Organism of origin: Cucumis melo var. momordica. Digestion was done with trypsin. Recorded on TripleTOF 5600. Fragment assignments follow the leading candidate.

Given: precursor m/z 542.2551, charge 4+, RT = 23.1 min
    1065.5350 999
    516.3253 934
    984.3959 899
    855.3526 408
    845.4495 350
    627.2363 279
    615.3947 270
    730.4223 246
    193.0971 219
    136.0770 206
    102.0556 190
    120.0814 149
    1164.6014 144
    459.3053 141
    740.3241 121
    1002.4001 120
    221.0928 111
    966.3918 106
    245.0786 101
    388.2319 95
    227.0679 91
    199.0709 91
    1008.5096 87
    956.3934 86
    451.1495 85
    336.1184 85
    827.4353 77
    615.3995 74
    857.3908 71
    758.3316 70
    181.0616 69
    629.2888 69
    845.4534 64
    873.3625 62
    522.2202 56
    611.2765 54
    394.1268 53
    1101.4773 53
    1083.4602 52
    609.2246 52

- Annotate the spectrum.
  102.0556 → a1
136.0770 → Imm-Y
193.0971 → internal GY-28
221.0928 → internal GY
227.0679 → b2-18
245.0786 → b2
336.1184 → internal GYD
394.1268 → internal YDD
451.1495 → internal GYDD
459.3053 → y4
516.3253 → y5
615.3947 → y6
627.2363 → b5-18
730.4223 → y7
740.3241 → b6-18
758.3316 → b6
827.4353 → y8-18
845.4495 → y8
855.3526 → b7-18
873.3625 → b7
984.3959 → b8-18
1002.4001 → b8
1008.5096 → y9
1065.5350 → y10
1083.4602 → b9-18
1101.4773 → b9
1164.6014 → y11

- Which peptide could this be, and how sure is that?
  #1 EDEDRLDEVGYDDVGGVRK (0.99)

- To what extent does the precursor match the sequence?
  The m/z calculates to 542.2541, so the error is +1.9 ppm.

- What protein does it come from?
  Cell division cycle protein 48-like protein (E5676_scaffold202G00210, A0A5A7VA04), residues 197 to 215; number of other genes with the same peptide: 1.